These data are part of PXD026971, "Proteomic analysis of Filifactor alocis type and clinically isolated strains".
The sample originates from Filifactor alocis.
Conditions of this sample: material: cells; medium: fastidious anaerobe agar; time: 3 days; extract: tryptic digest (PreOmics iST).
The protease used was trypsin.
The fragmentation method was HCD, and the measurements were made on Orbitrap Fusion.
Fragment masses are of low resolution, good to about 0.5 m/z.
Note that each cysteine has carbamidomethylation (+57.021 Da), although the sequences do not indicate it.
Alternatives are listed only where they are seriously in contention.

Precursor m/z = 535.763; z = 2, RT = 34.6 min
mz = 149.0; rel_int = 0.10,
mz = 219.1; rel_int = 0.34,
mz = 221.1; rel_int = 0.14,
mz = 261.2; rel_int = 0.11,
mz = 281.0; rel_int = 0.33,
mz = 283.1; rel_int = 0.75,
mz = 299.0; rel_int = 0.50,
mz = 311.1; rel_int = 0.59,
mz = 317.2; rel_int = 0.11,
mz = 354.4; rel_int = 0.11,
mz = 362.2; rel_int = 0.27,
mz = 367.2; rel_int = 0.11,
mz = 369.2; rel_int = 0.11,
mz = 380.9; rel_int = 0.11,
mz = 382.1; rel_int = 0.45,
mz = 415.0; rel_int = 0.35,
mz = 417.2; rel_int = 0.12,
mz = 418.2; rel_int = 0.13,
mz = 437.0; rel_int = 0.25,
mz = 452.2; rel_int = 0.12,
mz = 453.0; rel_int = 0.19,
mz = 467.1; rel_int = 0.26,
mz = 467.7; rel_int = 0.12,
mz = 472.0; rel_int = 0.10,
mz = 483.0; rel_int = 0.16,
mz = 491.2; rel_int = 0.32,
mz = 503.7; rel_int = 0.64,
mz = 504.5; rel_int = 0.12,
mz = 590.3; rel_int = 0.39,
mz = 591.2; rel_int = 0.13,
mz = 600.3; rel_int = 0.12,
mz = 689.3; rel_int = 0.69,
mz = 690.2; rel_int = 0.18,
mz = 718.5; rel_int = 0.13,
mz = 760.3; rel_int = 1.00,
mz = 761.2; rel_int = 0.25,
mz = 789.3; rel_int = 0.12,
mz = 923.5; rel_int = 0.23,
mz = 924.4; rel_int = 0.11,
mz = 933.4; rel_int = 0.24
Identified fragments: 261.2 (y3 +GGK); 362.2 (y4 +T); 491.2 (y5 +E); 590.3 (y6 +V); 689.3 (y7 +V); 760.3 (y8 +A); 380.9 (y8^2); 923.5 (y9 +Y); 311.1 (b2 +M(ox)Y); 382.1 (b3 +A); 283.1 (a2); 591.2 (y6 iso1); 690.2 (y7 iso1); 761.2 (y8 iso1)
Ranked matches:
#1 M(ox)YAVVETGGK | secure
Mods: oxidation on M1 | Intensity explained: 52% | Cleavages seen: 7 of 9 | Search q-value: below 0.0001 | Species: Filifactor alocis | Stretches of unproven order: G8-K10